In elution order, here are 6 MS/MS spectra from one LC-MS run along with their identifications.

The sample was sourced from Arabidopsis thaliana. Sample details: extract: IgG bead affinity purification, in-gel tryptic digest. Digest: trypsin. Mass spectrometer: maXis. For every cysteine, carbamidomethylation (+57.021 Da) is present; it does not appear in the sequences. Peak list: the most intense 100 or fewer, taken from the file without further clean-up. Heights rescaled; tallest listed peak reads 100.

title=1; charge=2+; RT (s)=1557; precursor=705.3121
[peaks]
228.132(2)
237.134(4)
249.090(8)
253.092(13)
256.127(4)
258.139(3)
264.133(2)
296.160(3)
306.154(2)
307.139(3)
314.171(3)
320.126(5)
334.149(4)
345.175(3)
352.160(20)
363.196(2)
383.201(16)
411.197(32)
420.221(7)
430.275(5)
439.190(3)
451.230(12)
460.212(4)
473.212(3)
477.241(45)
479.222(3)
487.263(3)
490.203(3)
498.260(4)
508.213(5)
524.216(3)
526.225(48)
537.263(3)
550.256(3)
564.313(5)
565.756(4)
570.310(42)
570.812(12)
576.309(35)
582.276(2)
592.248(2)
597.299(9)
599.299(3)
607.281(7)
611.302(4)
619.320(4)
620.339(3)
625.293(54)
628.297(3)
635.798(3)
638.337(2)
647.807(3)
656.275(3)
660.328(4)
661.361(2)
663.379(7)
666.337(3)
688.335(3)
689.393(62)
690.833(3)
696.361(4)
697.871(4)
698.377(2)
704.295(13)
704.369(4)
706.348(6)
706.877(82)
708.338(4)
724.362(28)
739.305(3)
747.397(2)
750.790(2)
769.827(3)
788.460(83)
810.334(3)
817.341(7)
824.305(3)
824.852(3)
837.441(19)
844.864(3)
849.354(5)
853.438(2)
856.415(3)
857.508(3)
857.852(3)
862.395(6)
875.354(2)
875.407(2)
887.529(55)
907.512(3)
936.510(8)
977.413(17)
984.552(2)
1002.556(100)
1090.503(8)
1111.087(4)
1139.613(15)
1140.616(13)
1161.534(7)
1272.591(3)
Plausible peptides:
1. M(+15.99)TAIDSDDDGVVR, probable
Theoretical neutral mass: 1408.6140 Da
Precursor mass error: -3.1 ppm
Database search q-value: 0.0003
Identified fragments: [(249.090, "b2"), (256.127, "b3-64"), (320.126, "b3"), (430.275, "y4"), (660.328, "y6"), (862.395, "y8"), (977.413, "y9"), (1090.503, "y10"), (1161.534, "y11")]

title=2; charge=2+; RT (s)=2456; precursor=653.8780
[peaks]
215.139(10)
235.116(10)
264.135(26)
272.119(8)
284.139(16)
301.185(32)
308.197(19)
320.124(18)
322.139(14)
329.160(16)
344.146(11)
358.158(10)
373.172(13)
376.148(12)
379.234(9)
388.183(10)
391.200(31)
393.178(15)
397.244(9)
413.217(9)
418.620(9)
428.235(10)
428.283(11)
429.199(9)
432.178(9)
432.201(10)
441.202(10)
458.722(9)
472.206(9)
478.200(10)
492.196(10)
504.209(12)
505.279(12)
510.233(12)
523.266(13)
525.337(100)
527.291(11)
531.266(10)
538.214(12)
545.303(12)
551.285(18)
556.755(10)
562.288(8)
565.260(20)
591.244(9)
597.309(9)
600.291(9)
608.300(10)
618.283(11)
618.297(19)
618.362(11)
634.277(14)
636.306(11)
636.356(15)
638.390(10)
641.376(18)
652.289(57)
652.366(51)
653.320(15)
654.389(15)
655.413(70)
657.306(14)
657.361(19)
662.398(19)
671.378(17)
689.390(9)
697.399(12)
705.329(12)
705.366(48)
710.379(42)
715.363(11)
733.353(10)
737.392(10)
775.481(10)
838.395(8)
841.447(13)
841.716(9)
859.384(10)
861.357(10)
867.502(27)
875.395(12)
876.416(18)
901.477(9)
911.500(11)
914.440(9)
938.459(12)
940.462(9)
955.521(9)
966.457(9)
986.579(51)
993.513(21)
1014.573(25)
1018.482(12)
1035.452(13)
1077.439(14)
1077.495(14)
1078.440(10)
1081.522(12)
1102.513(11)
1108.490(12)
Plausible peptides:
1. FGDVILHPPLAK, probable
Theoretical neutral mass: 1305.7445 Da
Precursor mass error: -2.3 ppm
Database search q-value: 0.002
Identified fragments: [(320.124, "b3"), (428.283, "y4"), (525.337, "y5"), (545.303, "b10^2+"), (662.398, "y6"), (775.481, "y7")]

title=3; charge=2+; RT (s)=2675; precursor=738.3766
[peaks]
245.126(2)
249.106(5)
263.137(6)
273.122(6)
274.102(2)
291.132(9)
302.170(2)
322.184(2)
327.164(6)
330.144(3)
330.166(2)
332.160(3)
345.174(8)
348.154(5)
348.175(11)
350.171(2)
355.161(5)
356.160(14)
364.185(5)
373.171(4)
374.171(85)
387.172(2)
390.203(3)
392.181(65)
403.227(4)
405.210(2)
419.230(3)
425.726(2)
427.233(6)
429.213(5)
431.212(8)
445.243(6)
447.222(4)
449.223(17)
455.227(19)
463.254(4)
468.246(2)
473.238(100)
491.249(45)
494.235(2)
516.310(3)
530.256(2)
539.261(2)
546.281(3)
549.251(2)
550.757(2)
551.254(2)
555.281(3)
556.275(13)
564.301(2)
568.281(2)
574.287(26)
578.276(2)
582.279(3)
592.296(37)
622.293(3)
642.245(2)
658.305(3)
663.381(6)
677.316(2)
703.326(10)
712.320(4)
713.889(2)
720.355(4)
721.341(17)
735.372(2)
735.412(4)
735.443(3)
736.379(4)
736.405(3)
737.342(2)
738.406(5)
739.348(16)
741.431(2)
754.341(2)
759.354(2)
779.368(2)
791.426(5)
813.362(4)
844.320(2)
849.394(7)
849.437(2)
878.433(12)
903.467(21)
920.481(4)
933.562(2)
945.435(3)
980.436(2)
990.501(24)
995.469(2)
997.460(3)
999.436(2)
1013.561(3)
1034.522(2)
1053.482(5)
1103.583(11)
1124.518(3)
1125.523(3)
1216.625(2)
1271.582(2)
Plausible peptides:
1. ESGVLSPALQGDFR, probable
Theoretical neutral mass: 1474.7416 Da
Precursor mass error: -2.0 ppm
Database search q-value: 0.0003
Identified fragments: [(274.102, "b3"), (322.184, "y2"), (345.174, "a4"), (355.161, "b4-18"), (373.171, "b4"), (468.246, "b5-18"), (494.235, "y4"), (555.281, "b6-18"), (622.293, "y5"), (735.372, "y6"), (903.467, "y8"), (990.501, "y9"), (1103.583, "y10")]

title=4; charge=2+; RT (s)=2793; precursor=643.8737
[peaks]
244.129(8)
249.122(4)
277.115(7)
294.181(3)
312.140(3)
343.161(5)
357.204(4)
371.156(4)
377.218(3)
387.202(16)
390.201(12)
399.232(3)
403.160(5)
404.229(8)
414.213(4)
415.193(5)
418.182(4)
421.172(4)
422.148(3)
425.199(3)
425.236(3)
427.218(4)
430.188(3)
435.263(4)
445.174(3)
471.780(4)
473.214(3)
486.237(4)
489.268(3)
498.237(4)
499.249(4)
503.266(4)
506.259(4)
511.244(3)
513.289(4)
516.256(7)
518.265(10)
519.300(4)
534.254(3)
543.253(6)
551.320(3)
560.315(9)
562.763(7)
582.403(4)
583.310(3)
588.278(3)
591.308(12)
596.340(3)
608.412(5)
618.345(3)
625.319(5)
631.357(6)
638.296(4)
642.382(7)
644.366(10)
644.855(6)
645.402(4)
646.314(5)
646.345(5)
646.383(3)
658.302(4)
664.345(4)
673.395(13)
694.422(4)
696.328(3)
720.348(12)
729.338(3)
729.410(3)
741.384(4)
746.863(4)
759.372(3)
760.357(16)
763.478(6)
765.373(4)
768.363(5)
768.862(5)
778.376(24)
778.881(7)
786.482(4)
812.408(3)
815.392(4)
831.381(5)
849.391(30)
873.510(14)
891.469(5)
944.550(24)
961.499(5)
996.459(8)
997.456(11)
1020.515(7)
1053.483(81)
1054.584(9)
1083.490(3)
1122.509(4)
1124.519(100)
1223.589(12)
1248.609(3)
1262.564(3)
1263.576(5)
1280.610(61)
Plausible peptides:
1. SGVVASLIAVSQR, probable
Theoretical neutral mass: 1285.7354 Da
Precursor mass error: -2.0 ppm
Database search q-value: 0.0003
Identified fragments: [(244.129, "b3"), (390.201, "y3"), (560.315, "y5"), (596.340, "b7-18"), (673.395, "y6"), (786.482, "y7"), (873.510, "y8"), (944.550, "y9")]

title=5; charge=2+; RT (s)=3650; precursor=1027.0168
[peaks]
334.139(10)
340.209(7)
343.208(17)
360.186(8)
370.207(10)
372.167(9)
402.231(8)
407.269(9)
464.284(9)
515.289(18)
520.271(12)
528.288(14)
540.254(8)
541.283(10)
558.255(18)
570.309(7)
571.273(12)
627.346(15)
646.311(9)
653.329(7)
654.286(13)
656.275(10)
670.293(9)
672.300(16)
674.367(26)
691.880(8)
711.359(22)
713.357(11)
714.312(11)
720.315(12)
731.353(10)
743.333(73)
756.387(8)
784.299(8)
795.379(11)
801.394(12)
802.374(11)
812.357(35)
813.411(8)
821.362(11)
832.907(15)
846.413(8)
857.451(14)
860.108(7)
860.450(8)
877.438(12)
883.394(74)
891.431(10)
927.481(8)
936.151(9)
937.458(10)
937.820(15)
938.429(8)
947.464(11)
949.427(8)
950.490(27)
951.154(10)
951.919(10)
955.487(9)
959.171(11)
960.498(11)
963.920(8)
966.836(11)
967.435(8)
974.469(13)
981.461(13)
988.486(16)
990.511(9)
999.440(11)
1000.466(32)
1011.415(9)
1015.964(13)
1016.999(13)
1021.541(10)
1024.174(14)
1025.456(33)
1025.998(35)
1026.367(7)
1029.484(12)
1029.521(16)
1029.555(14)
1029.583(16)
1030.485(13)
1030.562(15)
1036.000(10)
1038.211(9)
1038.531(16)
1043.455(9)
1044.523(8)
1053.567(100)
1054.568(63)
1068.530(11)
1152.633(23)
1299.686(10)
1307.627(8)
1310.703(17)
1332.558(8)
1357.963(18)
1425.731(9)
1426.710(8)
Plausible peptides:
1. (-17.03)-QLFGEGGASAVPVTEVGQPAR, confident
Theoretical neutral mass: 2052.0276 Da
Precursor mass error: -4.2 ppm
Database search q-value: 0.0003
Identified fragments: [(334.139, "int. FGE"), (343.208, "y3"), (528.288, "y5"), (558.255, "b5"), (654.286, "b7-18"), (672.300, "b7"), (743.333, "b8"), (812.357, "b9-18"), (832.907, "y18-17^2+"), (857.451, "y8"), (883.394, "b10-18"), (1000.466, "b11"), (1053.567, "y10"), (1054.568, "y10 13C"), (1152.633, "y11"), (1310.703, "y13")]

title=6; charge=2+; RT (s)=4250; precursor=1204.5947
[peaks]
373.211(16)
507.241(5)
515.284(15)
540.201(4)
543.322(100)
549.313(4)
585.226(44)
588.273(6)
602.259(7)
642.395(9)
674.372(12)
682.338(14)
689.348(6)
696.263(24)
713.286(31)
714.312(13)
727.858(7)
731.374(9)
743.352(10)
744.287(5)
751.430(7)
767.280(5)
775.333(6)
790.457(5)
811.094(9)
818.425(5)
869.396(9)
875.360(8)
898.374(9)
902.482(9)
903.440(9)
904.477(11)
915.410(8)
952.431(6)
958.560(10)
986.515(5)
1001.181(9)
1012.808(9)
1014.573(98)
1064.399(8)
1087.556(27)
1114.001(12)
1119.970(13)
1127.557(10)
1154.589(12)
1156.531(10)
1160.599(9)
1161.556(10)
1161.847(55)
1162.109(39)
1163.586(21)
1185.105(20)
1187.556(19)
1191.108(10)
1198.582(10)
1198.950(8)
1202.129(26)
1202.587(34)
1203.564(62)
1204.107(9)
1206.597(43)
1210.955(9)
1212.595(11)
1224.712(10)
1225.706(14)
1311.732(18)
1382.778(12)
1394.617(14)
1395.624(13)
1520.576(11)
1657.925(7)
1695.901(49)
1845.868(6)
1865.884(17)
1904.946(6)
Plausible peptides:
1. (-17.03)-QPDNFQPSEASPIPGAFVPGLTR, probable
Theoretical neutral mass: 2407.1808 Da
Precursor mass error: -2.5 ppm
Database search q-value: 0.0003
Identified fragments: [(543.322, "y5"), (585.226, "b5"), (602.259, "int. PDNFQ"), (642.395, "y6"), (696.263, "b6-17"), (713.286, "b6"), (1014.573, "y10"), (1224.712, "y12"), (1225.706, "y12 13C"), (1311.732, "y13"), (1382.778, "y14"), (1394.617, "b13"), (1395.624, "b13 13C"), (1695.901, "y17"), (1865.884, "b18")]